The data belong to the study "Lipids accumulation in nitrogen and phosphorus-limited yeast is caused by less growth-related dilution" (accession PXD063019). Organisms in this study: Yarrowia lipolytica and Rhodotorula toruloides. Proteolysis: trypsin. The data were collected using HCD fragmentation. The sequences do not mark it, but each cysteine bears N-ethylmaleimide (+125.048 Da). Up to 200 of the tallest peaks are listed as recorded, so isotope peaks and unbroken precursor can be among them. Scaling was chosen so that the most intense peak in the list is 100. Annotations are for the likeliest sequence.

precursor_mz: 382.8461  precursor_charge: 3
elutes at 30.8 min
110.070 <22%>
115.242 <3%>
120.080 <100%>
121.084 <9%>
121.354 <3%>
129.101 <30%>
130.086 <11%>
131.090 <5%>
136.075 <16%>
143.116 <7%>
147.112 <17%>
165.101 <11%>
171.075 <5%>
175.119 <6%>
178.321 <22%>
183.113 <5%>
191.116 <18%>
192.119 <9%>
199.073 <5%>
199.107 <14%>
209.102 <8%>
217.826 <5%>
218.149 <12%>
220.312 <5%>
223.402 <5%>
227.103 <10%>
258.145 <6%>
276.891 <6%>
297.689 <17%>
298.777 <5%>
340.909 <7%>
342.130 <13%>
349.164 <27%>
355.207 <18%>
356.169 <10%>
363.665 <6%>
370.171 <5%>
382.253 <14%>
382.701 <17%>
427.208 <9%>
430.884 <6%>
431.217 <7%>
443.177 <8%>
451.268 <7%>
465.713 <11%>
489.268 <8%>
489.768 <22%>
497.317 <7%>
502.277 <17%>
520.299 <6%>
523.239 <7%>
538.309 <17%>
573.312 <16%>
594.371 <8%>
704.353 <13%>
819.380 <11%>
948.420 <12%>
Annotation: Imm-H (110.07) | Imm-F (120.08) | Imm-F 13C (121.08) | y1-H2O (129.10) | y1-NH3 (130.09) | y1 (147.11) | b2 (199.11) | int HA (209.10) | y2 (218.15) | int PE (227.10) | int PED (342.13) | y9^3 (349.16) | y3 (355.21) | int AFH (356.17) | int AFHA (427.21) | b4 (443.18) | y8-H2O^2 (465.71) | y4 (502.28) | y9^2 (523.24) | y5 (573.31) | y6 (704.35) | y7 (819.38) | y8 (948.42)
Candidates:
1) TPEDMAFHAK (99%)
Monoisotopic mass: 1145.5175 Da | Cleavages seen: 9 of 9 | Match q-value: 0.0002 | Observed mass: 1145.516 Da | Order not shown by the fragments: none